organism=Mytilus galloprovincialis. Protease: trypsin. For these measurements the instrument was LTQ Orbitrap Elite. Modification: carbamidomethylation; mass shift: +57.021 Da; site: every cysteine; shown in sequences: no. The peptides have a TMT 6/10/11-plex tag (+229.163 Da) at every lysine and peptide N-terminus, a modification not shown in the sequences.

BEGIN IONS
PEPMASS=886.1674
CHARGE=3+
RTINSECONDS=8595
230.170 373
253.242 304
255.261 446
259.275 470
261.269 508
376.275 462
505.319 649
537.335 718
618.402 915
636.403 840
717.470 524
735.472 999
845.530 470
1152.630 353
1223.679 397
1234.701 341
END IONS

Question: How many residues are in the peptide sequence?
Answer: It has 20 residues.

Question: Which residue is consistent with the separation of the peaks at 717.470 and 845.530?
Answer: The spacing comes out at 128.060. That corresponds to glutamine (Q), residue mass 128.059.

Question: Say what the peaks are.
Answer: 376.275 (y1 +K); 505.319 (y2 +E); 618.402 (y3 +I); 717.470 (y4 +V); 845.530 (y5 +Q); 537.335 (b3 +LGH); 636.403 (b4 +V); 735.472 (b5 +V); 1152.630 (b9); 1223.679 (b10 +A); 230.170 (intact tag)

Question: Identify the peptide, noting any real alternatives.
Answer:
#1 LGHVVMGTQAISPYQQVIEK	0.99

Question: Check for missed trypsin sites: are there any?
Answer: No missed sites.

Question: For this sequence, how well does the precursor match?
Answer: Calc. m/z 886.1681, error -0.8 ppm.

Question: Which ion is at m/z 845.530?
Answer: m/z 845.530, ion y5, the last 5 residues (QVIEK), charge 1+.

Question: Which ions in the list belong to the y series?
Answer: y1, y2, y3, y4 and y5.